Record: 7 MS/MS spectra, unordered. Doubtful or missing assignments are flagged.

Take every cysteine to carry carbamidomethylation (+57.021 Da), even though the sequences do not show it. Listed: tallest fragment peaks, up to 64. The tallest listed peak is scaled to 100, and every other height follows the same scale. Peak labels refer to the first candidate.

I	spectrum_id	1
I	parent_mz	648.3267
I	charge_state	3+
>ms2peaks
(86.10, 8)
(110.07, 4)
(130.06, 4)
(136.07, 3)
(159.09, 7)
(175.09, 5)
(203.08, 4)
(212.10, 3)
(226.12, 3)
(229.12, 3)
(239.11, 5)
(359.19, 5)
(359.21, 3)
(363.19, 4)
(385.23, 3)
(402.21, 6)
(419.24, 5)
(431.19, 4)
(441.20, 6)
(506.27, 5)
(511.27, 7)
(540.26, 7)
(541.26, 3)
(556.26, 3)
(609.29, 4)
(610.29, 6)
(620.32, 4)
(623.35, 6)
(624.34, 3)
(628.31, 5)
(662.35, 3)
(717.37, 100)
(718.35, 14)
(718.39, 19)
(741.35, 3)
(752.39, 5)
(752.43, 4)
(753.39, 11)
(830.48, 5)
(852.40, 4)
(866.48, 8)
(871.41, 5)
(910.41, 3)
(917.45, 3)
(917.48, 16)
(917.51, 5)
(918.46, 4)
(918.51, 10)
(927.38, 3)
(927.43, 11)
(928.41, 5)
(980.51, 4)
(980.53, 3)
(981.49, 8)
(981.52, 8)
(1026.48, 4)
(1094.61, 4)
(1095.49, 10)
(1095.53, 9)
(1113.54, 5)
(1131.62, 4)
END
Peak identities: {"419.24": "y3", "506.27": "y4", "620.32": "y5", "717.37": "y6", "359.19": "y6++", "917.48": "y8", "239.11": "b2", "540.26": "b5", "927.43": "b9", "1026.48": "b10", "402.21": "y3-NH3", "609.29": "b6-H2O", "852.40": "b8-H2O", "1095.49": "b11-H2O", "212.10": "int PN", "86.10": "immonium L/I", "110.07": "immonium H", "159.09": "immonium W"}
Suggested sequence: HTAMVSWGGVSIPNSPFR, 90%
Formula: C87H131N25O24S; Precursor error: +3.2 ppm; Backbone bonds with an ion: 8 of 17; Stretches of unproven order: H1-T2, A3-V5, S6-G9, S11-I12, P16-R18

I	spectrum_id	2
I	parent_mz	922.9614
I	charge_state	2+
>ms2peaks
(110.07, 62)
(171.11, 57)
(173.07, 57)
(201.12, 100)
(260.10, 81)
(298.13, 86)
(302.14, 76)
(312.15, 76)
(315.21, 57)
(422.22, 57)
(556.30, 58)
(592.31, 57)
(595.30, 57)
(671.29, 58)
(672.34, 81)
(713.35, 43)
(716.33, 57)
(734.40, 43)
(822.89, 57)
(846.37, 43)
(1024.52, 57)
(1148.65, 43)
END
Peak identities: no ion series assigned
Suggested sequence: not identified

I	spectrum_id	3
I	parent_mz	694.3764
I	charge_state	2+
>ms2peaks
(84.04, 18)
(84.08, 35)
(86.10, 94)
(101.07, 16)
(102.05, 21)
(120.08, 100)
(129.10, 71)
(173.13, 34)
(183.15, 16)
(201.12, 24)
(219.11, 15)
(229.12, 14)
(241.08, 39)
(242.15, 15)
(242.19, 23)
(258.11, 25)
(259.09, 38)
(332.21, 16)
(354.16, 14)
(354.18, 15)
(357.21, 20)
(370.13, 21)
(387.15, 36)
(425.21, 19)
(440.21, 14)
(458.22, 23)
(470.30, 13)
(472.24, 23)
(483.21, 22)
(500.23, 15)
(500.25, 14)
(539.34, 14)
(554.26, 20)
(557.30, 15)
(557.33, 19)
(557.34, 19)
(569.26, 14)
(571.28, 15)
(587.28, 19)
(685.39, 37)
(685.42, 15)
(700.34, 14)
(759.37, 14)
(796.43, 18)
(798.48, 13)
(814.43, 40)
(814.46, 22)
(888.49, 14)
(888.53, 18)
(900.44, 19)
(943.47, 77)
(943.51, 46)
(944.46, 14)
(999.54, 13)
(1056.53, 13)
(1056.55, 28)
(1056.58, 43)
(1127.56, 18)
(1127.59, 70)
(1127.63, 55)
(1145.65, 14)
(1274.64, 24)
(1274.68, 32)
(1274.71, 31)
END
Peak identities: no ion series assigned
Suggested sequence: no reliable match

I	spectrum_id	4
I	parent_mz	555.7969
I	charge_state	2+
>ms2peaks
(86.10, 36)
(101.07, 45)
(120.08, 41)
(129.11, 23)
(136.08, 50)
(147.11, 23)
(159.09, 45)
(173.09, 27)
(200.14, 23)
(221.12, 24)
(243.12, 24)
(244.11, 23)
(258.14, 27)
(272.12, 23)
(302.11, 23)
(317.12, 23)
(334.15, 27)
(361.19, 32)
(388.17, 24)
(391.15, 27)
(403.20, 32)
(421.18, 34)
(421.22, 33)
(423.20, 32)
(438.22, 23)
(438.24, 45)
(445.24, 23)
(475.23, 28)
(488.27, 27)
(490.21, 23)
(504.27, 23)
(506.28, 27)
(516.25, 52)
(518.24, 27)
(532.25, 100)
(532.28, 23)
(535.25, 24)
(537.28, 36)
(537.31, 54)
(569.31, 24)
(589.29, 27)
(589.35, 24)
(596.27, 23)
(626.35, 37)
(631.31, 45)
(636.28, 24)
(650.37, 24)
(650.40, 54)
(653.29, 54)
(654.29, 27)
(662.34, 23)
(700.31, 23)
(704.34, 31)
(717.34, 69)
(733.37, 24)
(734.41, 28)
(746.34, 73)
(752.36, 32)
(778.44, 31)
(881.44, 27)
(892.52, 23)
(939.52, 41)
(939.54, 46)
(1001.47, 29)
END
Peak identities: no ion series assigned
Suggested sequence: unidentified

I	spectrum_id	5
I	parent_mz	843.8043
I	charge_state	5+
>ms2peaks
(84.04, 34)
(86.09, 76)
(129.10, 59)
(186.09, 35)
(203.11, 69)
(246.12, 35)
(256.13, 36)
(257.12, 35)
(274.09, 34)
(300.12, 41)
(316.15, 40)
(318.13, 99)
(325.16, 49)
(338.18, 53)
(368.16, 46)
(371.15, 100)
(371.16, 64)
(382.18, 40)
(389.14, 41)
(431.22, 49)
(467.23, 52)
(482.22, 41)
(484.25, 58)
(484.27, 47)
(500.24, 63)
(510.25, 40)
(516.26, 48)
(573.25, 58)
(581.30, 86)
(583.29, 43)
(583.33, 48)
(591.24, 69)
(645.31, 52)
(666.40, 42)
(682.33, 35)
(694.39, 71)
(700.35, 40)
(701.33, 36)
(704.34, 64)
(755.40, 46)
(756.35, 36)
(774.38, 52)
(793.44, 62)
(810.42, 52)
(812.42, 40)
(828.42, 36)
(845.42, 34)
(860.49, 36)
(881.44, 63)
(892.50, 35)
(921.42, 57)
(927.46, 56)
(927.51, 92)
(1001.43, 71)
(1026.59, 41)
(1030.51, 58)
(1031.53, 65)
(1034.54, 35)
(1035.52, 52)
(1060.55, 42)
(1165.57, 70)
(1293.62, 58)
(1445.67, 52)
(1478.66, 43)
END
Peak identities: {"516.26": "y4", "645.31": "y5", "921.42": "y7", "1165.57": "y9", "1293.62": "y10", "1478.66": "y12", "756.35": "y6-H2O", "84.04": "immonium E-H2O", "86.09": "immonium L/I"}
Suggested sequence: TPFVTHPGYDTGNGIQLPGTSGQQPSVGQQMIFEEHGFR, 60%

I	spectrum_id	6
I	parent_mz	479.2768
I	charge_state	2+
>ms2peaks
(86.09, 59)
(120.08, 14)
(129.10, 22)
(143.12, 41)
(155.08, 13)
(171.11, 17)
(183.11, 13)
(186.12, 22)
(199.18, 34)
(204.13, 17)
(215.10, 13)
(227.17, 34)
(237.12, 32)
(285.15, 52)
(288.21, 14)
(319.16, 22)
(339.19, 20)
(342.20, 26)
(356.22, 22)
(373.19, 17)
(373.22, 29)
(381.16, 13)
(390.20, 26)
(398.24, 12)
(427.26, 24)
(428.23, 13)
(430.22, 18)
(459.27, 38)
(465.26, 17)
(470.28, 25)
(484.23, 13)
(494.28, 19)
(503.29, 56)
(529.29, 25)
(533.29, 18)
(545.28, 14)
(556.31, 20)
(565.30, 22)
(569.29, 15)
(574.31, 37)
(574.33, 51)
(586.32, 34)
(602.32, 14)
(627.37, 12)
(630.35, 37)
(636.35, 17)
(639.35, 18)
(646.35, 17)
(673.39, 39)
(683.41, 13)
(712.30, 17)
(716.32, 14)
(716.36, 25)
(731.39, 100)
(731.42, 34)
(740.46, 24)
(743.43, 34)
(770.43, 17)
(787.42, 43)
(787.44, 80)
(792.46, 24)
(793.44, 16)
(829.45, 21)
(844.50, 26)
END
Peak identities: no ion series assigned
Suggested sequence: none found

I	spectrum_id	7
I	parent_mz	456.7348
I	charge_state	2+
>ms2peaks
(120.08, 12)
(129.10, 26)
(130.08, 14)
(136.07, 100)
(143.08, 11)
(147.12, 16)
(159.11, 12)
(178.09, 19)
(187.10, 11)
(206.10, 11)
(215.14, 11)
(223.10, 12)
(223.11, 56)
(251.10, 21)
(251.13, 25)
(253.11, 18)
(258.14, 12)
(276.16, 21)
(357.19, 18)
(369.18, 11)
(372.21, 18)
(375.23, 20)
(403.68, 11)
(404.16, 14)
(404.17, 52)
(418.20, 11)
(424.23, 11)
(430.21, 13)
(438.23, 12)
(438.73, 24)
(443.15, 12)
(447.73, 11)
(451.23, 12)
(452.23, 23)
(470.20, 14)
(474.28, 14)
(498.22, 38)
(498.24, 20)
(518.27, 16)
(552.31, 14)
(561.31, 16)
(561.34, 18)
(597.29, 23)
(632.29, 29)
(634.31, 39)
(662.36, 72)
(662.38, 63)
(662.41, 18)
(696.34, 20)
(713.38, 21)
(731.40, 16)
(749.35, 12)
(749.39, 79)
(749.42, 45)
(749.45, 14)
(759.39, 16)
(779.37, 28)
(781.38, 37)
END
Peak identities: {"147.12": "y1", "276.16": "y2", "375.23": "y3", "662.38": "y6", "129.10": "y1-H2O", "258.14": "y2-H2O", "731.40": "y7-H2O", "223.11": "a2", "447.73": "prec-H2O++"}
Suggested sequence: YSTSVVEK, 85%
Formula: C40H65N9O15; Precursor error: -5.4 ppm; Backbone bonds with an ion: 4 of 7; Stretches of unproven order: Y1-S2, T3-V5

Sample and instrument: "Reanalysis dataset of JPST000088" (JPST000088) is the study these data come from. The sample was sourced from Homo sapiens. Digest: trypsin. Source instrument: TripleTOF 5600.